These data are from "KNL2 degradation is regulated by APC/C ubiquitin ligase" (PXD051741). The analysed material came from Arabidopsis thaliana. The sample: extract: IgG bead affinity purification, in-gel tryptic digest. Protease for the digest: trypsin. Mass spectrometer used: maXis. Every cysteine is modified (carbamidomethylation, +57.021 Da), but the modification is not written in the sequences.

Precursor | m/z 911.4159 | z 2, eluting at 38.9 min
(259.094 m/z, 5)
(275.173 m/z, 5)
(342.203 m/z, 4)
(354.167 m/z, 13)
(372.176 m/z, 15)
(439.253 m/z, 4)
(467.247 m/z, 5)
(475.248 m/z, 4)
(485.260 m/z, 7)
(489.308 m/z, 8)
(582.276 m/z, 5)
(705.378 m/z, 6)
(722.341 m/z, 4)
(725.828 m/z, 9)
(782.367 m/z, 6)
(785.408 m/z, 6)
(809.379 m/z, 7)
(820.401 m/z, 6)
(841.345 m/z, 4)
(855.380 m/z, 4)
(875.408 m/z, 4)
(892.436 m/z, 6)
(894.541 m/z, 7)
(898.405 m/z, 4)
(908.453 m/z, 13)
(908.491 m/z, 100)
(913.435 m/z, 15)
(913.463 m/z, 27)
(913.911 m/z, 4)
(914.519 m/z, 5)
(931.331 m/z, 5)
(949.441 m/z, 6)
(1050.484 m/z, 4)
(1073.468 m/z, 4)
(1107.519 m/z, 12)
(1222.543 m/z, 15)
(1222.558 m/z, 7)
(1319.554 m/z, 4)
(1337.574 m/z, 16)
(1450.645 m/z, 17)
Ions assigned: 275.173 y2 +QK, 489.308 y4 +TI, 705.378 y6 +TD, 820.401 y7 +D, 949.441 y8 +E, 1050.484 y9 +T, 1107.519 y10 +G, 1222.543 y11 +D, 1337.574 y12 +D, 1450.645 y13 +L, 725.828 y13++, 782.367 y14++ +I, 259.094 b2 +EE, 372.176 b3 +I, 485.260 b4 +L, 1319.554 y12-H2O, 354.167 b3-H2O, 467.247 b4-H2O, 582.276 b5-H2O, 855.380 b8-H2O, 342.203 internal-ILD
Leading candidate: EEILDDGTEDTDTIQK
Est. probability: 99%
Modifications: none
Molecular formula: C74H120N18O35
Theoretical neutral mass: 1820.8163 Da
Error: +0.5 ppm
Bond coverage: 11 of 15
Residues whose order the peaks leave open: T11-D12, T13-I14, Q15-K16